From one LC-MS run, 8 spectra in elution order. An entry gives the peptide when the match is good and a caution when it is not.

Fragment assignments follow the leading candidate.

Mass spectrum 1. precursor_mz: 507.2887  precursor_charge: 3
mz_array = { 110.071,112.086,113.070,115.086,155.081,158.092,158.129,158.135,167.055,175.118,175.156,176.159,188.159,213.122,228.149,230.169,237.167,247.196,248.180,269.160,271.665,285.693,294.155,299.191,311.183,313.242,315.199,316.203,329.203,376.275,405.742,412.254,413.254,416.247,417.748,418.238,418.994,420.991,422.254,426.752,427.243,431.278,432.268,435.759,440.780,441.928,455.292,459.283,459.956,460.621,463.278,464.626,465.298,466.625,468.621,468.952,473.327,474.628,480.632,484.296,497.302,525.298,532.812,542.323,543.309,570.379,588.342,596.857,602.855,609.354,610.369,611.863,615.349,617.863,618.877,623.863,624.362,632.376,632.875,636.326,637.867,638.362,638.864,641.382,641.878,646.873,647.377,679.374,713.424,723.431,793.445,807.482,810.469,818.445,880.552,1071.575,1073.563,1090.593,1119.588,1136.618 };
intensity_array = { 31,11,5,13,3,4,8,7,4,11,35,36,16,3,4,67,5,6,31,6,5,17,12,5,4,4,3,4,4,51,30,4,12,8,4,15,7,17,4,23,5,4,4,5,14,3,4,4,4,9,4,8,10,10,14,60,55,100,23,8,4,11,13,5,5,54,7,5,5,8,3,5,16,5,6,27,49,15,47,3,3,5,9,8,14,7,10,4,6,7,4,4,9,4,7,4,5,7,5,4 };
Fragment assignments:
376.275	y1
473.327	y2
237.167	y2++
570.379	y3
285.693	y3++
880.552	y6
440.780	y6++
484.296	y7++
432.268	y6-NH3++
455.292	b2-H3PO4
228.149	b2-H3PO4++
542.323	b3-H3PO4
271.665	b3-H3PO4++
426.752	b6-H3PO4++
474.628	p-H3PO4+++
311.183	internal PGR
112.086	imm R-NH3
230.169	tag ion
Candidate: (+229.16)-S(+79.97)RSPGRPPK(+229.16)
Assignment confidence: 0.95
Other possibilities: none
Molecular formula: C57[13C]8H113N18[15N]2O19P; Calculated monoisotopic mass: 1518.8438 Da; Intensity explained: 34%; Bond coverage: 5 of 8; Organism: Homo sapiens

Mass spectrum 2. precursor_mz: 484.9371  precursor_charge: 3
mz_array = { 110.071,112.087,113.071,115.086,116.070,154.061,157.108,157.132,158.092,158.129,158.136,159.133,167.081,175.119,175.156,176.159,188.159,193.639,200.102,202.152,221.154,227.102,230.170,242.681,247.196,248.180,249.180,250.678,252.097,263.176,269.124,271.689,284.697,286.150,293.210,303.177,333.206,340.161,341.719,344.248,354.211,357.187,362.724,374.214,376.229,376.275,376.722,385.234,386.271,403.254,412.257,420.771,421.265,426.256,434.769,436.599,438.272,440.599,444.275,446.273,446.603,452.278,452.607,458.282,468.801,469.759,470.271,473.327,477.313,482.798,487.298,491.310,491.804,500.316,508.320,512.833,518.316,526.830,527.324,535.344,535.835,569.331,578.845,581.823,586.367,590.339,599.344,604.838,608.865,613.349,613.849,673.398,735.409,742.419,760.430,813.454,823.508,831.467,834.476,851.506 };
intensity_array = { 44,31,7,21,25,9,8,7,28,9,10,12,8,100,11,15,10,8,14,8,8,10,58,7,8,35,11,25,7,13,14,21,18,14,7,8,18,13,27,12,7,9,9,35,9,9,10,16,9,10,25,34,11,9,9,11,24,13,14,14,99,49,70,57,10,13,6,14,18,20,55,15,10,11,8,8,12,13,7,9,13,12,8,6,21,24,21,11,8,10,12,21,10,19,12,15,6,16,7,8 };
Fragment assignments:
175.119	y1
303.177	y2
374.214	y3
487.298	y4
586.367	y5
673.398	y6
386.271	b1
193.639	b1++
271.689	b2++
157.108	y1-H2O
158.092	y1-NH3
286.150	y2-NH3
357.187	y3-NH3
470.271	y4-NH3
742.419	y7-H3PO4
813.454	y8-H3PO4
263.176	b2-NH3++
341.719	b4-H3PO4++
385.234	b5-H3PO4++
434.769	b6-H3PO4++
491.310	b7-H3PO4++
526.830	b8-H3PO4++
452.278	p-H3PO4+++
412.257	internal VLAQ
112.087	imm R-NH3
230.170	tag ion
Candidate: (+229.16)-RRAS(+79.97)SVLAQR
Assignment confidence: 0.98
Other possibilities: none
Molecular formula: C54[13C]4H107N21[15N]O19P; Calculated monoisotopic mass: 1451.7925 Da; Intensity explained: 36%; Bond coverage: 8 of 9; Organism: Homo sapiens

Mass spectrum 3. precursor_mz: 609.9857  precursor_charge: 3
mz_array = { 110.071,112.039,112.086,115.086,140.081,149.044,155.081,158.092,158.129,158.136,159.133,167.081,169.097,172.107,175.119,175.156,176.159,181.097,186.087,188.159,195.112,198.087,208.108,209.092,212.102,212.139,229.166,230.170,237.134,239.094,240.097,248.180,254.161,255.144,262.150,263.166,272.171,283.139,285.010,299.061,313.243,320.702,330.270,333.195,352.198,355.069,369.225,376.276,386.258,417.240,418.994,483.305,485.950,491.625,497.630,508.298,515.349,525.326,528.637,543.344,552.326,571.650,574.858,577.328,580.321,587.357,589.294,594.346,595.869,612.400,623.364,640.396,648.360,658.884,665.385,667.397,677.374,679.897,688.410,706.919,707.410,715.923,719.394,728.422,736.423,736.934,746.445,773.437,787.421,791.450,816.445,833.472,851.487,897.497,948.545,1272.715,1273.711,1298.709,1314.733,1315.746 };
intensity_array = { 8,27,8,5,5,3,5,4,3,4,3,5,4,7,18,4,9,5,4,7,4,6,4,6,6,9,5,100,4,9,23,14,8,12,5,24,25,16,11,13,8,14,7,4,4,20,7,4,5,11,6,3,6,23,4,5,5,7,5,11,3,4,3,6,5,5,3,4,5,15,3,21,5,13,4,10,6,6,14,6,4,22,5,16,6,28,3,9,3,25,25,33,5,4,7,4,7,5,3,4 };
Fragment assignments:
175.119	y1
272.171	y2
525.326	y4
263.166	y4++
897.497	b6
158.092	y1-NH3
254.161	y2-H2O
255.144	y2-NH3
508.298	y4-NH3
594.346	y5-H3PO4
665.385	y6-H3PO4
333.195	y6-H3PO4++
736.423	y7-H3PO4
833.472	y8-H3PO4
417.240	y8-H3PO4++
595.869	y9-H3PO4++
688.410	y11-H3PO4++
736.934	y12-H3PO4++
240.097	b2-H2O
577.328	p-H3PO4+++
283.139	internal QPG
543.344	internal GQK(+229.16)
640.396	internal PGQK(+229.16)
112.086	imm R-NH3
230.170	tag ion
Candidate: (+42.01)-SQPGQK(+229.16)PAAS(+79.97)PRPR
Assignment confidence: 0.99
Other possibilities: none
Molecular formula: C72[13C]4H128N24[15N]O25P; Calculated monoisotopic mass: 1826.9355 Da; Intensity explained: 41%; Bond coverage: 4 of 13; Organism: Homo sapiens

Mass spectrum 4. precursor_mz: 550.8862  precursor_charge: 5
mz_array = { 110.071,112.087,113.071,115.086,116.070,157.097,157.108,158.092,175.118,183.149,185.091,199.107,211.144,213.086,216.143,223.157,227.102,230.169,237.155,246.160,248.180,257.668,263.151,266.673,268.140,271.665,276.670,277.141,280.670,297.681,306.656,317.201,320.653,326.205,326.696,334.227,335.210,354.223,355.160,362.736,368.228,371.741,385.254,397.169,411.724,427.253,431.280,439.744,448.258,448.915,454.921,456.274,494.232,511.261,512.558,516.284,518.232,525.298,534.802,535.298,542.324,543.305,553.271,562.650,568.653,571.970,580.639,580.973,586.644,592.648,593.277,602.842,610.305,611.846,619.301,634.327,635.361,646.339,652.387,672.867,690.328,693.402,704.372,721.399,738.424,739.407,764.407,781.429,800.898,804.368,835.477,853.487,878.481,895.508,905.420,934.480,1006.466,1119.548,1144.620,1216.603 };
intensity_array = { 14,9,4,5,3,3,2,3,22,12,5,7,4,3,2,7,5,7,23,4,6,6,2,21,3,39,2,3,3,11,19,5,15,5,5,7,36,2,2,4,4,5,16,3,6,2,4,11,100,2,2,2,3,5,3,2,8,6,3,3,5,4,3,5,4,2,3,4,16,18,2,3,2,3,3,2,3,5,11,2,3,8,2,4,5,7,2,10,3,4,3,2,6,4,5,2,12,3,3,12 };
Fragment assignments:
175.118	y1
385.254	y3
335.210	y5++
895.508	y7
448.258	y7++
646.339	y11++
634.327	y16+++
704.372	y18+++
317.201	b1
237.155	b2++
320.653	b3++
619.301	b14+++
157.108	y1-H2O
158.092	y1-NH3
368.228	y3-NH3
652.387	y5-NH3
326.696	y5-NH3++
781.429	y6-NH3
878.481	y7-NH3
439.744	y7-NH3++
456.274	b2-NH3
542.324	b3-H3PO4
271.665	b3-H3PO4++
427.253	b6-H3PO4++
534.802	b8-H3PO4++
157.097	internal PS-CO
183.149	internal PI-CO
185.091	internal PS
199.107	internal PE-CO
211.144	internal PI
213.086	internal PD
227.102	internal PE
355.160	internal PEQ
397.169	internal PSPD
511.261	internal PEQR
721.399	internal PEQRPL
110.071	imm H
112.087	imm R-NH3
230.169	tag ion
535.298	b8-H3PO4++ 13C
Candidate: (+229.16)-SRS(+79.97)PITTNHRPSPDPEQRPLR
Assignment confidence: 0.95
Other possibilities: none
Molecular formula: C110[13C]4H190N38[15N]O38P; Calculated monoisotopic mass: 2749.3976 Da; Intensity explained: 58%; Bond coverage: 9 of 20; Organism: Homo sapiens

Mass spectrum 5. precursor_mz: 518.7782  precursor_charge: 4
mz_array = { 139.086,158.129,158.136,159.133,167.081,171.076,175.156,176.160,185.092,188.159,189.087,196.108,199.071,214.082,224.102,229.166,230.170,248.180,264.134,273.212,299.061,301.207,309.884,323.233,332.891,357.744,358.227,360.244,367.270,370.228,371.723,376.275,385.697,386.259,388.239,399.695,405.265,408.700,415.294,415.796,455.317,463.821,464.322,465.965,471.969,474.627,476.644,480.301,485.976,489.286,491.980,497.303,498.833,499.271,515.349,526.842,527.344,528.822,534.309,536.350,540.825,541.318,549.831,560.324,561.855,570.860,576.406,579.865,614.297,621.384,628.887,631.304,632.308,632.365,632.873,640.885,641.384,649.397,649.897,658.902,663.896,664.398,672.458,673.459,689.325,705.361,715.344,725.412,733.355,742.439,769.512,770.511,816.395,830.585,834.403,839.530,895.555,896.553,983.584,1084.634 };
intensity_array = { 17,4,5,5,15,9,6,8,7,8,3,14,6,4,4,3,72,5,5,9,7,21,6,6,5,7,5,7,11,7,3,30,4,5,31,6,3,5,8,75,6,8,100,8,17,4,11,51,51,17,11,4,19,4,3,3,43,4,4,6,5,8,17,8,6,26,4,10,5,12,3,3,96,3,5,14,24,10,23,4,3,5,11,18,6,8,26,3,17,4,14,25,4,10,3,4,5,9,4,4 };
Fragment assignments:
376.275	y1
367.270	y2++
830.585	y3
415.796	y3++
464.322	y4++
309.884	y4+++
301.207	b1
388.239	b2
632.308	b4
733.355	b5
834.403	b6
498.833	y5-H3PO4++
527.344	y6-H3PO4++
570.860	y7-H3PO4++
621.384	y8-H3PO4++
370.228	b2-H2O
499.271	b3-H2O
614.297	b4-H2O
715.344	b5-H2O
816.395	b6-H2O
273.212	a1
360.244	a2
489.286	a3
705.361	a5
171.076	internal TS-H2O
189.087	internal TS
455.317	internal PK(+229.16)
230.170	tag ion
Candidate: (+229.16)-ASEDTTSGS(+79.97)PPK(+229.16)K(+229.16)
Assignment confidence: 0.95
Other possibilities: none
Molecular formula: C77[13C]12H150N18[15N]3O32P; Calculated monoisotopic mass: 2071.0807 Da; Intensity explained: 52%; Bond coverage: 9 of 12; Organism: Homo sapiens

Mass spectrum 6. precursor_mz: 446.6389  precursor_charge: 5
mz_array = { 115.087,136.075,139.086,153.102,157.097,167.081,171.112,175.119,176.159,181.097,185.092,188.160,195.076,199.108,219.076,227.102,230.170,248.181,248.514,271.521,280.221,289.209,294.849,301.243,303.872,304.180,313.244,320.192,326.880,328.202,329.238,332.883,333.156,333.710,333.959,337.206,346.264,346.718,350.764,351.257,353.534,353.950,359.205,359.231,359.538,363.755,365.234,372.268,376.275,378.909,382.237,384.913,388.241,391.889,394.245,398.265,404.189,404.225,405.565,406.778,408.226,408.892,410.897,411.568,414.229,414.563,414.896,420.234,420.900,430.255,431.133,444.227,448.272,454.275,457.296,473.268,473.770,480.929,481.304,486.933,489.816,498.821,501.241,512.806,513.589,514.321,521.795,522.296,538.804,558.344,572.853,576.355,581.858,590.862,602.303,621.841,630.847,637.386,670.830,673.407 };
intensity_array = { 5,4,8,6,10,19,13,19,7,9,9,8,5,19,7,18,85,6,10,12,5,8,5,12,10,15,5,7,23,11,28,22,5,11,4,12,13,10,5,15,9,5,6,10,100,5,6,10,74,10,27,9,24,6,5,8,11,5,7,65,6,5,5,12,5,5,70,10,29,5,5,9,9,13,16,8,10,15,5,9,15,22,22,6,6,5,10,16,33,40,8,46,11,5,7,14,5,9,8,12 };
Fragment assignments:
376.275	y1
576.355	y3
673.407	y4
337.206	y4++
372.268	b2++
248.514	b2+++
304.180	b3+++
558.344	y3-H2O
328.202	y4-H2O++
363.755	b2-NH3++
406.778	b3-H3PO4++
538.804	b5-H3PO4++
630.847	b7-H3PO4++
670.830	b7-H2O++
230.170	tag ion
Candidate: (+229.16)-K(+229.16)RS(+79.97)PS(+79.97)PSPTPEAK(+229.16)
Assignment confidence: 0.60
Other possibilities: (+229.16)-K(+229.16)RS(+79.97)PSPS(+79.97)PTPEAK(+229.16) (0.25); (+229.16)-K(+229.16)RS(+79.97)PSPSPT(+79.97)PEAK(+229.16) (0.10)
Organism: Homo sapiens

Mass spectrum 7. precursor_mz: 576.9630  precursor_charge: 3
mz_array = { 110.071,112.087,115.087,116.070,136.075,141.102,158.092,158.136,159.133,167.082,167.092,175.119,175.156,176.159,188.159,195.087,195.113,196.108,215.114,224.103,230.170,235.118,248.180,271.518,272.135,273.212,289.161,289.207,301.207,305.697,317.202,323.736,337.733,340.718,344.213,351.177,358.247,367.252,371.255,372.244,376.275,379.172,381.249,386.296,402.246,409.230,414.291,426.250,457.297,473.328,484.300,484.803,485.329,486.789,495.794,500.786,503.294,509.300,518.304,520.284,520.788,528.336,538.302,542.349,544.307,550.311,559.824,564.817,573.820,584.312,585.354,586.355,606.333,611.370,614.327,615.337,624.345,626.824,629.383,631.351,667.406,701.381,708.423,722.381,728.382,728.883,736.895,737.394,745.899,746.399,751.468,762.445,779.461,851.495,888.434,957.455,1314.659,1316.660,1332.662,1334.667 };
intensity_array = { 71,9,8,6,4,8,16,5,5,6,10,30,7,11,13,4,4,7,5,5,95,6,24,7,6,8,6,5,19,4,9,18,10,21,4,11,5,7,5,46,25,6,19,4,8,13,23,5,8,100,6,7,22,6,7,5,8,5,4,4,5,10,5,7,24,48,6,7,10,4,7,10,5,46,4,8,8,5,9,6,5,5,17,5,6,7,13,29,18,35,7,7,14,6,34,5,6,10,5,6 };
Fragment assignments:
175.119	y1
289.161	y3
402.246	y4
503.294	y5
631.351	y6
888.434	y8
317.202	b1
337.733	b2++
158.092	y1-NH3
215.114	y2-NH3
272.135	y3-NH3
614.327	y6-NH3
957.455	y9-H3PO4
372.244	b3-H3PO4++
500.786	b5-H3PO4++
564.817	b6-H3PO4++
615.337	b7-H3PO4++
289.207	a1
544.307	p-H3PO4+++
112.087	imm R-NH3
230.170	tag ion
Candidate: (+229.16)-SK(+229.16)S(+79.97)PC(+57.02)QTLGGR
Assignment confidence: 0.90
Other possibilities: none
Molecular formula: C63[13C]8H124N19[15N]2O24PS; Calculated monoisotopic mass: 1727.8796 Da; Intensity explained: 26%; Bond coverage: 8 of 10; Organism: Homo sapiens

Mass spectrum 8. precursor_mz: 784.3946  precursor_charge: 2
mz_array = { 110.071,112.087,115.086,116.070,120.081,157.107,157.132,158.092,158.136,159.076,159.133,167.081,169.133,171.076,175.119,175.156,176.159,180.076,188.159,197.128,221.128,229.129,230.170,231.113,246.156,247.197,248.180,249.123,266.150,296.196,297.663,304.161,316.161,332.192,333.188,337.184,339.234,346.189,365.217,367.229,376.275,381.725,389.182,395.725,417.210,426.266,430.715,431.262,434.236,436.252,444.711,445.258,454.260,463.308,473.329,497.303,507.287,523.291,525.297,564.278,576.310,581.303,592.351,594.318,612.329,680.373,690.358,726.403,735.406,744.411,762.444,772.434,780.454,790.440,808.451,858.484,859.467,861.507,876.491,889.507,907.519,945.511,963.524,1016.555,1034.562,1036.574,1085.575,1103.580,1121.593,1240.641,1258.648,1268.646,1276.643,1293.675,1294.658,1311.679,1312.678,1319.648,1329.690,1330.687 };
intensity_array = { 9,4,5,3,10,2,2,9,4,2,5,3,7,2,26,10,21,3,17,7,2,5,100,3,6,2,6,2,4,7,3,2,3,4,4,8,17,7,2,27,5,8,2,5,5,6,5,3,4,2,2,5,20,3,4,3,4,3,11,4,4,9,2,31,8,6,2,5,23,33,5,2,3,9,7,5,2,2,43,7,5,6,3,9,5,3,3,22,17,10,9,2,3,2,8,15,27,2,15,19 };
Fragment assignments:
175.119	y1
246.156	y2
333.188	y3
434.236	y4
581.303	y5
680.373	y6
876.491	y8
367.229	b1
454.260	b2
525.297	b3
444.711	b6++
157.107	y1-H2O
158.092	y1-NH3
229.129	y2-NH3
316.161	y3-NH3
417.210	y4-NH3
564.278	y5-NH3
858.484	y8-H2O
859.467	y8-NH3
945.511	y9-H3PO4
1016.555	y10-H3PO4
1103.580	y11-H3PO4
436.252	b2-H2O
507.287	b3-H2O
594.318	b4-H3PO4
790.440	b6-H3PO4
395.725	b6-H3PO4++
889.507	b7-H3PO4
445.258	b7-H3PO4++
1036.574	b8-H3PO4
339.234	a1
426.266	a2
497.303	a3
735.406	p-H3PO4++
159.076	internal SA
169.133	internal PV-CO
197.128	internal PV
221.128	internal FT-CO
231.113	internal FT-H2O
249.123	internal FT
296.196	internal PVV
110.071	imm H
112.087	imm R-NH3
120.081	imm F
230.170	tag ion
Candidate: (+229.16)-HSAS(+79.97)PVVFTSAR
Assignment confidence: 0.99
Other possibilities: none
Molecular formula: C63[13C]4H108N18[15N]O22P; Calculated monoisotopic mass: 1566.7758 Da; Intensity explained: 58%; Bond coverage: 10 of 11; Organism: Homo sapiens

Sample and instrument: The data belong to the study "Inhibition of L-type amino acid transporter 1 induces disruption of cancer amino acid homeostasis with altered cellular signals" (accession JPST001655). The biological source of the sample is Homo sapiens. Proteolysis: trypsin. Mass spectrometer used: Q Exactive.